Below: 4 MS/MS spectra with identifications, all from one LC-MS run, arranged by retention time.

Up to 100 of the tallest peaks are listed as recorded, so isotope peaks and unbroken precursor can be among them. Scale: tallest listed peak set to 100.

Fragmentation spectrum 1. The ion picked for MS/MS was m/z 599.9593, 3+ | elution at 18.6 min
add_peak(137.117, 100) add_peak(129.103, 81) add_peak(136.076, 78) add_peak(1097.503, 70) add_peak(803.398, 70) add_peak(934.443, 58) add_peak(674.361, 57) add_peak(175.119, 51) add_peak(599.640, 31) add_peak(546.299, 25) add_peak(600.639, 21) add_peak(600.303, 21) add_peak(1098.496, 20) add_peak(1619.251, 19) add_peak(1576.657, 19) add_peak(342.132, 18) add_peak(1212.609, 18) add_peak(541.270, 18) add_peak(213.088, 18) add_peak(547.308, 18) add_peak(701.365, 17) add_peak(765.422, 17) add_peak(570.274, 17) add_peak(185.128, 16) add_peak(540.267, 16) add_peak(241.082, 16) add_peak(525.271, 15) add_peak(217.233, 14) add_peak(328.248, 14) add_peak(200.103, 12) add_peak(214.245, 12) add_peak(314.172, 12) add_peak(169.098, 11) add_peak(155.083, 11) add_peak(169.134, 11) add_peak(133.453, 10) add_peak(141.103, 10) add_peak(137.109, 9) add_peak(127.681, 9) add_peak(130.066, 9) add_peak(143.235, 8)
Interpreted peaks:
136.076: immonium Y
1097.503: y8
803.398: y6
934.443: y7
674.361: y5
175.119: y1
546.299: y4
701.365: b6
570.274: b5-H2O
200.103: int AQ
Proposed peptide: KMAQELYMEQKNER
Confidence: probable
PTMs: none
Protein's organism: Homo sapiens

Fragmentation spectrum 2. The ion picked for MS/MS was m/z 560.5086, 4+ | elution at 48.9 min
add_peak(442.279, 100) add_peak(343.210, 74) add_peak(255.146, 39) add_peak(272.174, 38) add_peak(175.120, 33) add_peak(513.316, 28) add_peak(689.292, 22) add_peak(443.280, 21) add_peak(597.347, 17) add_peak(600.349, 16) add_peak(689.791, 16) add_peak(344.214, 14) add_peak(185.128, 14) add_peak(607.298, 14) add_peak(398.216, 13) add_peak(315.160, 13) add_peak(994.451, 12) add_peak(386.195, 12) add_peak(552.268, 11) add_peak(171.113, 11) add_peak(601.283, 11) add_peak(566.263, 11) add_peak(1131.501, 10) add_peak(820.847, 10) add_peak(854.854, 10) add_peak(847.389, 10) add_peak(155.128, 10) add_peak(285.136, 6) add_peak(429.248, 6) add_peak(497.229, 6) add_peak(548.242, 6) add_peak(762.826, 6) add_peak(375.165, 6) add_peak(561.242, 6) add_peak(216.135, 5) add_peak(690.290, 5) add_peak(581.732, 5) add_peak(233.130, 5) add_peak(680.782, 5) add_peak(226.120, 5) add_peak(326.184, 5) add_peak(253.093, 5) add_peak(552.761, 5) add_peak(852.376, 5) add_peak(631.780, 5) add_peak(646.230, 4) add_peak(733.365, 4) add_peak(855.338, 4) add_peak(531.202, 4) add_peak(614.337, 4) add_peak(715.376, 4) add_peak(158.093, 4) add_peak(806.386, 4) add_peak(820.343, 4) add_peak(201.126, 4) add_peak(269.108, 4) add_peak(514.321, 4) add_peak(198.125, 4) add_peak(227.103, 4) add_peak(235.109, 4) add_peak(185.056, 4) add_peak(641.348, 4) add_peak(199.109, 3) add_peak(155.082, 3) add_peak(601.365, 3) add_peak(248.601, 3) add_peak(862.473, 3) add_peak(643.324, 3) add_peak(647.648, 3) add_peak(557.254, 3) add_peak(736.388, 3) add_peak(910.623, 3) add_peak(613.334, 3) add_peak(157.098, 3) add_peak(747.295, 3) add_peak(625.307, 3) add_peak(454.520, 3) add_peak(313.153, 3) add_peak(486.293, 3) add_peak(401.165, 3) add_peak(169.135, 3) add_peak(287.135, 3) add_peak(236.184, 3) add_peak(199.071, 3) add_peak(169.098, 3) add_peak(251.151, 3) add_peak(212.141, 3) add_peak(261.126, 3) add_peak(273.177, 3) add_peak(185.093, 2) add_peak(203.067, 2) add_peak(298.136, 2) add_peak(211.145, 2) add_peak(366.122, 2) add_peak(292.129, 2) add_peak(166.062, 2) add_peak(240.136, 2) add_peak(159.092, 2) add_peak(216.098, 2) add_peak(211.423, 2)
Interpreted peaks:
442.279: y4
343.210: y3
255.146: y2-NH3
272.174: y2
175.120: y1
513.316: y5
689.292: b12^2
443.280: y4 iso1
600.349: y6
689.791: b12^2 iso1
344.214: y3 iso1
994.451: b9
171.113: int AV
566.263: b10^2
1131.501: b10
854.854: b15-H2O^2
847.389: b8
285.136: int FH
762.826: b13^2
216.135: b2
690.290: b12^2 iso2
680.782: b12-NH3^2
326.184: y3-NH3
631.780: b11^2
855.338: b15-NH3^2
531.202: int DFHM
715.376: y7
158.093: y1-NH3
820.343: b14^2
269.108: int HM
514.321: y5 iso1
198.125: b2-H2O
185.056: int SD-H2O
199.109: b2-NH3
557.254: b10-H2O^2
169.098: int AP
273.177: y2 iso1
203.067: int SD
Proposed peptide: KSKGESDDFHMDFDSAVAPR
Confidence: secure
PTMs: none
Protein's organism: Homo sapiens

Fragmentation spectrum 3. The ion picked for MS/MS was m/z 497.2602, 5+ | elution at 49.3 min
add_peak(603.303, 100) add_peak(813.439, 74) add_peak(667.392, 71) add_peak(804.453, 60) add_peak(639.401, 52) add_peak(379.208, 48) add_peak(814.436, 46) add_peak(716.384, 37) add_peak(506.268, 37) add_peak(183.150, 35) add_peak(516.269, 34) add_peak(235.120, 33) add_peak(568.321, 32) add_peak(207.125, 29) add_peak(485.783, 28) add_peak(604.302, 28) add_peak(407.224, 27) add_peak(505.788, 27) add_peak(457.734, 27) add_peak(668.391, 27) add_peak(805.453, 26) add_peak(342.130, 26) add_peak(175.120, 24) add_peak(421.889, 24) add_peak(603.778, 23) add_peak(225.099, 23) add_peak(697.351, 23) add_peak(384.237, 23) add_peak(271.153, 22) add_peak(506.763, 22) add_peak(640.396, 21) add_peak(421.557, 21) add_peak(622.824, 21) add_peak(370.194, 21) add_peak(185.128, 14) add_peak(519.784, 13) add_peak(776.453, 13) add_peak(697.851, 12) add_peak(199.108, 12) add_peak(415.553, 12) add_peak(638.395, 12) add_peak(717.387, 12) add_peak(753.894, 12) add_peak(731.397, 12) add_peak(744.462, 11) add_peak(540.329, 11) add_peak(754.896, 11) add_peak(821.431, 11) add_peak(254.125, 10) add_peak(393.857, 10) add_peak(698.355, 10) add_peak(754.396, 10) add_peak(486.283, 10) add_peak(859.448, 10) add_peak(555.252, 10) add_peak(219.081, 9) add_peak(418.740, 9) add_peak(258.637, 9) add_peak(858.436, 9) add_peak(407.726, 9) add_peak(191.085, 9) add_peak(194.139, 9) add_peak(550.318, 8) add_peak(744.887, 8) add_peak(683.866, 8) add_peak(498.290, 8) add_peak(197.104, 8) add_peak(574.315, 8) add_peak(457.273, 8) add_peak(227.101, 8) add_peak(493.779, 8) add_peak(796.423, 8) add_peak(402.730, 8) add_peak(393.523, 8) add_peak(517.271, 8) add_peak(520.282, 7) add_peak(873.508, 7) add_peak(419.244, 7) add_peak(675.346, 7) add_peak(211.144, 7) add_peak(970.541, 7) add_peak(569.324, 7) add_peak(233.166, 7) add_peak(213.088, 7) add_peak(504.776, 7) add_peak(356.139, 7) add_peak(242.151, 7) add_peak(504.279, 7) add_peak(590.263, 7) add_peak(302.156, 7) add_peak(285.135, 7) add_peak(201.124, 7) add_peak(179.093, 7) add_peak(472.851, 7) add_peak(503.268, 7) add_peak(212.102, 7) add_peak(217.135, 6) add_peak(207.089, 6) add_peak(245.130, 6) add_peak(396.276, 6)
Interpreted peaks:
603.303: y5
813.439: y7
667.392: b6
804.453: b7
379.208: y3
814.436: y7 iso1
716.384: y6
183.150: int LP-CO
516.269: y4
235.120: int HP
568.321: b5
207.125: int HP-CO
604.302: y5 iso1
407.224: y7^2
668.391: b6 iso1
805.453: b7 iso1
175.120: y1
421.889: b11^3 iso1
225.099: int HS
697.351: b12^2
384.237: b3
271.153: b2
421.557: b11^3
622.824: b11-H2O^2
519.784: b9^2
776.453: a7
697.851: b12^2 iso1
717.387: y6 iso1
753.894: b13^2
540.329: a5
754.896: b13^2 iso2
254.125: b2-NH3
698.355: b12^2 iso2
754.396: b13^2 iso1
219.081: int SM
258.637: y4^2
407.726: y7^2 iso1
191.085: int SM-CO
550.318: b5-H2O
744.887: b13-H2O^2
197.104: int HS-CO
796.423: y7-NH3
402.730: b7^2
517.271: y4 iso1
520.282: b9^2 iso1
211.144: int LP
569.324: b5 iso1
356.139: int HSM
302.156: y5^2
201.124: int LS
207.089: int HS-H2O
Proposed peptide: NRLPSVHPHHSMLYPLSHGFR
Confidence: secure
PTMs: none
Protein's organism: Homo sapiens

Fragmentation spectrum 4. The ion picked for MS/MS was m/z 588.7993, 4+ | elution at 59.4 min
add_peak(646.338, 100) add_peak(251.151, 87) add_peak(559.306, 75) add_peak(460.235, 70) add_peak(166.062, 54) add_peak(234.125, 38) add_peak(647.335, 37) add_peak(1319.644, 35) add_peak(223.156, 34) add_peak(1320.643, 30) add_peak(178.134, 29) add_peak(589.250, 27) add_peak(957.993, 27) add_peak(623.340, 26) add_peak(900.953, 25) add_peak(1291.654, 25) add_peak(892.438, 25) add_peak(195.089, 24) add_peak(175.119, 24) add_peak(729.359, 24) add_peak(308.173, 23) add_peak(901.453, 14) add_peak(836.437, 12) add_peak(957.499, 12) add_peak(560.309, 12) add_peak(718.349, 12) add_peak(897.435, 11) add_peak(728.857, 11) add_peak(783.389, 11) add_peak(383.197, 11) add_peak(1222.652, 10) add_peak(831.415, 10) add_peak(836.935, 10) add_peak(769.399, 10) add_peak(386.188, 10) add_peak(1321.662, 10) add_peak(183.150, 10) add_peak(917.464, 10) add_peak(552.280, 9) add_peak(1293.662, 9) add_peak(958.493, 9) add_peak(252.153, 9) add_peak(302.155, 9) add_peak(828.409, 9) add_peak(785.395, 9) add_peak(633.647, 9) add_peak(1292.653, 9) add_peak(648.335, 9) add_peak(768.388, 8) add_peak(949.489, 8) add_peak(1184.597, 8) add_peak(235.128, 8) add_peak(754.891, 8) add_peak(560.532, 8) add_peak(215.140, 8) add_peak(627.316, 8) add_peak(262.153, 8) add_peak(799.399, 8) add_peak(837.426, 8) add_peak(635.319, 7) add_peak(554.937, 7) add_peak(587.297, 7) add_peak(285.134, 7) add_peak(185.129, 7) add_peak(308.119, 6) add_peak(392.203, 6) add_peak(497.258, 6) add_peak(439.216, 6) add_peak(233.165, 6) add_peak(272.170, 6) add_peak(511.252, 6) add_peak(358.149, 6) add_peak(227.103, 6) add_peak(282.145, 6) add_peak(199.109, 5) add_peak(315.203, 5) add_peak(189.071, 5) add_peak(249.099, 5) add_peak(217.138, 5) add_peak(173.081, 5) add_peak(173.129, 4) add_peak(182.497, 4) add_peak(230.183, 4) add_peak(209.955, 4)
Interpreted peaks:
646.338: y6
251.151: b2
559.306: y5
460.235: y4
647.335: y6 iso1
223.156: a2
957.993: y17^2 iso1
900.953: y16^2
892.438: y16-NH3^2
195.089: int HG
175.119: y1
308.173: b3
901.453: y16^2 iso1
836.437: y15^2
957.499: y17^2
560.309: y5 iso1
897.435: y8
783.389: y7
383.197: y7-H2O^2
836.935: y15^2 iso1
386.188: y3-NH3
958.493: y17^2 iso2
252.153: b2 iso1
302.155: int GML
828.409: b7
785.395: b14^2
648.335: y6 iso2
560.532: y20^4
392.203: y7^2
439.216: b4
189.071: int GM
Proposed peptide: LHGMLEFLRPSSSNHSVGPMR
Confidence: secure
PTMs: none
Protein's organism: Homo sapiens

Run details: The sample analysed here came from Homo sapiens. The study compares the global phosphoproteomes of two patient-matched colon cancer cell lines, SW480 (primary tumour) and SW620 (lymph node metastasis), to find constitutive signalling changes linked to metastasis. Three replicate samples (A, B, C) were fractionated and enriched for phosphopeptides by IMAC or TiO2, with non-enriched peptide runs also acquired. Recorded for this sample: material: cultured colon cancer cells; method: Q Exactive LC-MS/MS. Enzyme: trypsin. Method used for fragmentation: HCD.